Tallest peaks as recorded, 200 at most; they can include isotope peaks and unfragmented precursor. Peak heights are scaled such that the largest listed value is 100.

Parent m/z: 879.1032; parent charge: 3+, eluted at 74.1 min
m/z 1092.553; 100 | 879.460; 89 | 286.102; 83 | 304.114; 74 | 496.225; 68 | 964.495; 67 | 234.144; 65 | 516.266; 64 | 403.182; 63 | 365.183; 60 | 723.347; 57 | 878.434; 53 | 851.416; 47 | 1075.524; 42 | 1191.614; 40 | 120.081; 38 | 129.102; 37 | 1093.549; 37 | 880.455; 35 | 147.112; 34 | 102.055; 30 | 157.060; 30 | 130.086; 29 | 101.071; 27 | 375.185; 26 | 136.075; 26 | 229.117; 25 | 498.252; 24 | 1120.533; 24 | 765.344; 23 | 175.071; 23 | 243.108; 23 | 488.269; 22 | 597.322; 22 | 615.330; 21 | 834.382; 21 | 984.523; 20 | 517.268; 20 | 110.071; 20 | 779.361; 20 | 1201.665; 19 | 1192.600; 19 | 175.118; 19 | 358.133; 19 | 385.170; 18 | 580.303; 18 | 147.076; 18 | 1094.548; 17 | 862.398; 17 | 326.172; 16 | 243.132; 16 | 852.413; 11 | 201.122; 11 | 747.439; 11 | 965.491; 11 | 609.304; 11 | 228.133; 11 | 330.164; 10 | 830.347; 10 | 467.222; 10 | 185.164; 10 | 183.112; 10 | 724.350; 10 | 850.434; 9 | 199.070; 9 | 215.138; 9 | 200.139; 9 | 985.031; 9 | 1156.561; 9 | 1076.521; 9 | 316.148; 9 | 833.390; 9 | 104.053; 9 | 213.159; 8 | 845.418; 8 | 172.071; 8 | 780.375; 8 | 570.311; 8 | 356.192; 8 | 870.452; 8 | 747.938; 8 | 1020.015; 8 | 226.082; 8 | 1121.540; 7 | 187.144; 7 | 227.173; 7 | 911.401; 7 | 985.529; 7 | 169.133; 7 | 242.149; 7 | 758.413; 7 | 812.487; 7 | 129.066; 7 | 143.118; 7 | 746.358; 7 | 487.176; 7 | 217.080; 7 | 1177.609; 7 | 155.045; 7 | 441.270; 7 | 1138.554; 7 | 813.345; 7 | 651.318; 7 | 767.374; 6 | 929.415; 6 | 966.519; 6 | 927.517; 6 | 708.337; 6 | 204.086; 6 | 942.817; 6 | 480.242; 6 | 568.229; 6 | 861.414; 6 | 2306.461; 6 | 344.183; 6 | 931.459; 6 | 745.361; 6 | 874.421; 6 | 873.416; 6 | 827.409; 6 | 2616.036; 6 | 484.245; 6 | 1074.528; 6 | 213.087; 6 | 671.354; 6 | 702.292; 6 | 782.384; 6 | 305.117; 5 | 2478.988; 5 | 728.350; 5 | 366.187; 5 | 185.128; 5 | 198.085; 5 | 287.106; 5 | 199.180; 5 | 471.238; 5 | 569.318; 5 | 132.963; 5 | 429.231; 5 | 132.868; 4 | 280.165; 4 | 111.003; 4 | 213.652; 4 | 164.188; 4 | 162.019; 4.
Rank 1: SSEVLVETLEDNQVQLQNLMMSK
Confidence: 99%
Modifications: none
Chemical formula: C110H187N29O41S2
Precursor mass error: -0.1 ppm
Source protein: Dynein axonemal heavy chain 17 (DNAH17, Q9UFH2)
Position in protein: 1441-1463
Peak identities: Q immonium (101.071) | E immonium (102.055) | M immonium (104.053) | y1-H2O+ (129.102) | y1-NH3+ (130.086) | a2+ (147.076) | y1+ (147.112) | b2-H2O+ (157.060) | b2+ (175.071) | int VL-CO (185.164) | int TL-CO (187.144) | int SE-H2O (199.070) | int QV-CO (200.139) | int EV-CO (201.122) | int VL (213.159) | int TL (215.138) | int SE (217.080) | int QV (228.133) | int EV (229.117) | y2+ (234.144) | int QL (242.149) | int NQ (243.108) | int LE (243.132) | b3-H2O+ (286.102) | b3-H2O+ iso1 (287.106) | b3+ (304.114) | b3+ iso1 (305.117) | int SEV (316.148) | int ETL-H2O (326.172) | int VET (330.164) | int ETL (344.183) | int QVQ (356.192) | int DNQ (358.133) | y3+ (365.183) | y3+ iso1 (366.187) | a4+ (375.185) | b4-H2O+ (385.170) | b4+ (403.182) | int SEVL (429.231) | int EVLV (441.270) | int EDNQ (487.176) | a5+ (488.269) | y4+ (496.225) | b5-H2O+ (498.252) | b5+ (516.266) | b5+ iso1 (517.268) | b6-H2O+ (597.322) | y5+ (609.304) | b6+ (615.330) | y6+ (723.347) | y6+ iso1 (724.350) | b8-H2O+ (827.409) | y7-H2O+ (833.390) | y7-NH3+ (834.382) | b8+ (845.418) | y7+ (851.416) | y7+ iso1 (852.413) | parent-NH3+++ (873.416) | y8+ (964.495) | y8+ iso1 (965.491) | y9-H2O+ (1074.528) | y9-NH3+ (1075.524) | y9-NH3+ iso1 (1076.521) | y9+ (1092.553) | y9+ iso1 (1093.549) | y9+ iso2 (1094.548) | y10+ (1191.614)

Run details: The sample derives from Homo sapiens. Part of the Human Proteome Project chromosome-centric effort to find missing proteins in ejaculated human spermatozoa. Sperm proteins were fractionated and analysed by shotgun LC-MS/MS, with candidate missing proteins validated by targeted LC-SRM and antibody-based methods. Protease: trypsin. The fragmentation method was HCD.